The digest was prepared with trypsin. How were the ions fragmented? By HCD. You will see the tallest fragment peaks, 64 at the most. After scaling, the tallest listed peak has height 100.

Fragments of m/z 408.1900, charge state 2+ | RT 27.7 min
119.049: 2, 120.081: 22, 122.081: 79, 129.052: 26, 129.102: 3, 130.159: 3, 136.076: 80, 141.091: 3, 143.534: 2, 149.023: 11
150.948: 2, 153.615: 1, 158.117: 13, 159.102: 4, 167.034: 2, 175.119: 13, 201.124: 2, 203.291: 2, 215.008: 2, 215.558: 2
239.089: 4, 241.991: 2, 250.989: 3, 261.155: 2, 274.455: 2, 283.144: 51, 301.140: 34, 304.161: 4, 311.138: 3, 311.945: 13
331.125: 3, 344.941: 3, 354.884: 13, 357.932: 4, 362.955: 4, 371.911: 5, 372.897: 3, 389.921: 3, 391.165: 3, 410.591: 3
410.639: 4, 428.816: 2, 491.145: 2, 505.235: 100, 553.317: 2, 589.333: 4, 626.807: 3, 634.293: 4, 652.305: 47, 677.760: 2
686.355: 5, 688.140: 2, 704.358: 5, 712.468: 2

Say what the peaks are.
175.119 [y1] | 304.161 [y2] | 505.235 [y4] | 652.305 [y5] | 311.138 [b2] | 634.293 [y5-H2O] | 283.144 [a2] | 331.125 [int(SNE)] | 120.081 [Imm-F] | 136.076 [Imm-Y]

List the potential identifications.
YFSNER 0.85

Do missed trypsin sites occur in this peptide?
No missed cleavages.